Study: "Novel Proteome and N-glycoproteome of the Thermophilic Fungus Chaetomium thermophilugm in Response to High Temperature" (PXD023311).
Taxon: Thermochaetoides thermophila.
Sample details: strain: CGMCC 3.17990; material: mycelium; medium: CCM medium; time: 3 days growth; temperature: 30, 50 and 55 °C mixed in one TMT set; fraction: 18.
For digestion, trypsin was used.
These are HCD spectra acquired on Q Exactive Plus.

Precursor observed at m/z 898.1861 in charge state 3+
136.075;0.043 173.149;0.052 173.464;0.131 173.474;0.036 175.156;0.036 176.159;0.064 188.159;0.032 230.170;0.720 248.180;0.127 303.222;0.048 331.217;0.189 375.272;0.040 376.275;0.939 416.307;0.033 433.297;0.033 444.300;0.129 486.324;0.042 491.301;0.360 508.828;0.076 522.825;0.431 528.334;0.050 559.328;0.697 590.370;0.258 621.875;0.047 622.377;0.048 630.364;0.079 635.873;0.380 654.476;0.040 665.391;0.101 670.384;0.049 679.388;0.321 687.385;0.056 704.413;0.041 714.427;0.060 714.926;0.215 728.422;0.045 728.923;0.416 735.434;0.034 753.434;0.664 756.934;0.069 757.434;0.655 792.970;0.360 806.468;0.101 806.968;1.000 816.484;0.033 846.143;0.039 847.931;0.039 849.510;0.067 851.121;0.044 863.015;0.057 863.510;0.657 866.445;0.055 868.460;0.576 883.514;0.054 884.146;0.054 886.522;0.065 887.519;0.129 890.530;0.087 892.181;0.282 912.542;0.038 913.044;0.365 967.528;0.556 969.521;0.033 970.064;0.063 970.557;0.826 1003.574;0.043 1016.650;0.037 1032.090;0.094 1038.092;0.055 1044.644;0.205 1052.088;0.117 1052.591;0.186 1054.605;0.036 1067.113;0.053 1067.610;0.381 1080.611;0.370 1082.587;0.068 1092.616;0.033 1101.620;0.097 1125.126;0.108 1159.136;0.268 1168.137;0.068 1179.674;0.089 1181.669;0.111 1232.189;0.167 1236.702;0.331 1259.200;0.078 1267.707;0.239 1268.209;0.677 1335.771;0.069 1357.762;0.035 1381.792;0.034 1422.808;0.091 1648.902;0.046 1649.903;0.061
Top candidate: (tmt)-TLDAGK(tmt)PESVGVIVDYVDK(tmt), 0.99
Modifications: a TMT 6/10/11-plex tag on the N-terminus, a TMT 6/10/11-plex tag on K6 and a TMT 6/10/11-plex tag on K19 | Formula: C113[13C]12H205N24[15N]3O37 | Matched intensity: 76% | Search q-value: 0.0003 | Protein: Peptide hydrolase (CTHT_0036100, G0S799) | Observed mass: 2691.536 Da | Order not shown by the fragments: P7-E8
Peak assignments:
ion	m/z
immonium Y	136.075
cleaved tag	230.170
a1	303.222
b1	331.217
y1	376.275
a2	416.307
b2	444.300
internal AGK(tmt)	486.324
y2	491.301
b6++	522.825
b3	559.328
y3	590.370
b4	630.364
b8++	635.873
b9-H2O++	670.384
b9++	679.388
b5	687.385
b10++	728.923
y4	753.434
b11++	757.434
b12++	806.968
b13++	863.510
y5	868.460
prec-H2O+++	892.181
b14++	913.044
y6	967.528
b15++	970.557
y14++	1003.574
a6	1016.650
y15++	1032.090
b6	1044.644
b16++	1052.088
b16++ isotope	1052.591
y16++	1067.610
y7	1080.611
b17-H2O++	1092.616
b17++	1101.620
y17++	1125.126
b18++	1159.136
y8	1179.674
y18++	1181.669
y9	1236.702
y10	1335.771
b9	1357.762
y11	1422.808
y13	1648.902
y13 isotope	1649.903